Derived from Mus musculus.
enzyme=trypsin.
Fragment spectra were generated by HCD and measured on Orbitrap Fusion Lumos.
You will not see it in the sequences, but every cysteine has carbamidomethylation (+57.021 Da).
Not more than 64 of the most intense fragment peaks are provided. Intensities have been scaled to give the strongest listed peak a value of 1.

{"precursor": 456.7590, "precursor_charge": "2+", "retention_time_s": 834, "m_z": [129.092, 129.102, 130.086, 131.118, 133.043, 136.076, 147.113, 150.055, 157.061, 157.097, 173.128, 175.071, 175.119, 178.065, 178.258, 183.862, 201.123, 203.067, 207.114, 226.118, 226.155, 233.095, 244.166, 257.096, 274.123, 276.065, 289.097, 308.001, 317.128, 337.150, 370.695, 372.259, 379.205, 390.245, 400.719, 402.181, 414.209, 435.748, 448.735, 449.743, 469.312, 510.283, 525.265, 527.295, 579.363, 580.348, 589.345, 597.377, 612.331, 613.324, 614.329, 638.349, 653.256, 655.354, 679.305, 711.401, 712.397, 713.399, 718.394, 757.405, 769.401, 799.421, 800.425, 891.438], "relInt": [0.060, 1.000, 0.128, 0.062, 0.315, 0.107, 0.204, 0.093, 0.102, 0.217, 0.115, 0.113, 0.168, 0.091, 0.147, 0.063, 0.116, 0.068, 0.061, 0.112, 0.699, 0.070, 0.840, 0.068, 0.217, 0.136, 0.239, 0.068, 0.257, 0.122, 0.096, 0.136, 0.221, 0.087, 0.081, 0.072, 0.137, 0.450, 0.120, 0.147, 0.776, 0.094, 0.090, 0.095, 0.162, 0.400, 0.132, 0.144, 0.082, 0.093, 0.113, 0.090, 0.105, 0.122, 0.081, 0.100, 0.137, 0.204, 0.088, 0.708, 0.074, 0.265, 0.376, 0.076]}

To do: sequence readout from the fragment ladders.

The precursor at m/z 456.7590 with charge 2+ has a neutral mass of 911.503 Da.

Series: y; read from: C-terminus; start: water plus a proton (19.018):
y1 147.113: +128.095 = K
y2 244.166: +97.053 = P
y3 372.259: +128.093 = K
y4 469.312: +97.053 = P
y5 597.377: +128.065 = Q
y6 712.397: +115.020 = D
y7 799.421: +87.024 = S
Subtracting the last y ion from MH+: 113.09 = L/I

The matched peptide reads LSDQPKPK and has a calculated mass of 911.508 Da. These steps cannot tell L from I.

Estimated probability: 0.99
Interpreted peaks:
129.102,y1-H2O
130.086,y1-NH3
147.113,y1
173.128,a2
201.123,b2
226.155,y2-H2O
244.166,y2
372.259,y3
469.312,y4
580.348,y5-NH3
597.377,y5
712.397,y6
799.421,y7